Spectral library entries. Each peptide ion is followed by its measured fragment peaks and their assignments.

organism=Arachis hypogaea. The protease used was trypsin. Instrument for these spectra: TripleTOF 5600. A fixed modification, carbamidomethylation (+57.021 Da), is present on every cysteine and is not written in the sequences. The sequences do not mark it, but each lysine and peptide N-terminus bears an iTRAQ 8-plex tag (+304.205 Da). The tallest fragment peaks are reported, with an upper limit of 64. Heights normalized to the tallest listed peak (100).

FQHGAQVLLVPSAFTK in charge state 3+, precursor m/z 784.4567
110.072	20.0 Imm-H
136.079	19.1
141.097	22.8
143.108	14.7
145.105	26.0
159.104	13.9
160.088	19.0
162.098	11.2
163.097	13.0
163.109	13.8
167.087	11.1
185.093	11.2
201.184	53.7
203.186	16.1
219.195	40.1
221.200	11.2
259.093	11.3
304.221	9.5
305.211	21.6 tag ion
312.159	10.8
317.172	11.6
323.221	17.3
334.182	9.7
369.212	10.3
404.264	9.4
418.296	16.7
423.235	17.4 b5++
434.251	12.2
451.318	45.1 y1
452.272	16.6
452.304	13.0
473.266	16.6
487.770	12.1
517.356	12.2
522.797	20.8
536.812	9.5
548.356	12.0
552.359	13.8 y2
580.328	30.3
606.350	9.0
694.385	10.1
699.413	12.1 b10++
703.432	7.9
706.414	8.6
717.379	14.0
717.402	10.3 b3
774.416	28.8
774.420	9.4 b4
839.503	11.3 y5-H2O
845.462	16.8 b5
954.528	28.6
954.553	41.6 y6
955.574	13.8
956.527	8.6
973.505	100.0 b6
1027.552	7.9
1072.585	66.8 b7
1157.687	9.8
1185.647	23.4
1185.675	8.8 b8
1185.700	8.6
1298.742	14.2 b9
1566.800	8.7
1568.833	12.0
Confidence: very high

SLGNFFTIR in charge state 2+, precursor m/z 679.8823
136.079	4.0
141.097	3.2
143.103	3.2
145.098	2.7
147.110	2.8
159.094	3.7
173.129	2.5
175.122	9.2 y1
201.183	11.6
203.182	4.0
219.193	7.1
240.135	3.3
255.083	2.8
257.091	4.0
259.096	30.0
305.209	3.2 tag ion
374.234	5.5
388.131	3.1
392.240	5.4 b1
451.310	8.9
457.163	3.9
505.341	2.7
536.313	3.3 y4
556.233	2.1
562.347	2.6 b3
670.867	2.4
670.883	2.4 precursor-H2O++
671.368	14.2 precursor-NH3++
671.396	5.9
676.389	5.9 b4
676.415	2.5
784.453	5.4
784.485	2.5
795.471	2.5
823.435	2.1
823.466	3.6 b5
854.443	7.1 y7
854.480	2.3
870.455	2.6
967.521	6.8 y8
967.554	5.2
970.513	2.5
970.546	9.2 b6
970.573	5.1
970.593	5.0
1053.541	2.2 b7-H2O
1054.538	16.2 b7-NH3
1054.573	24.8
1054.608	9.4
1055.561	4.8
1071.556	2.4 b7
1099.575	3.4
1099.611	5.9
1140.571	2.2
1140.614	2.1
1196.639	2.1
1212.640	3.5
1214.658	2.3
1216.627	2.3
1216.651	3.6
1216.675	5.4
1314.745	2.6
1340.808	2.8
1358.761	100.0 precursor
Confidence: very high

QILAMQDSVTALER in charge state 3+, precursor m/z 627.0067
110.071	56.4
136.077	86.2
141.097	33.0
145.100	32.7
147.111	30.0
159.091	65.8
163.111	26.0
175.119	50.7 y1
201.183	97.2
203.182	35.9
219.192	66.4
221.196	24.7
259.104	25.9
302.151	25.2
305.207	31.7
305.220	23.3
323.222	30.2
332.170	19.0
369.195	15.0
376.244	27.6
392.242	17.7
400.228	17.6
405.277	23.1 a1
418.294	36.8
420.240	14.5
433.264	64.3 b1
433.279	17.7
451.296	20.5
451.320	100.0
463.291	16.3
498.329	17.7
508.340	37.3
533.324	16.5
546.366	21.9 b2
547.345	14.9
548.359	19.2
552.349	21.8
567.307	19.0
580.330	20.4
582.339	13.9
588.353	17.7
589.326	27.4 y5
604.369	14.8
606.365	20.7
611.434	23.1
637.372	16.4
644.346	17.1
659.416	20.0
705.431	16.1
730.467	19.1 b4
738.382	14.1
749.364	18.9
751.439	21.1
766.394	31.3
775.435	34.7 y7
791.432	18.7
820.461	14.0
854.493	17.1
872.448	17.9 y8-H2O
890.442	36.7 y8
891.509	25.2
980.495	25.5
1017.564	15.2
1089.587	30.0
Confidence: very high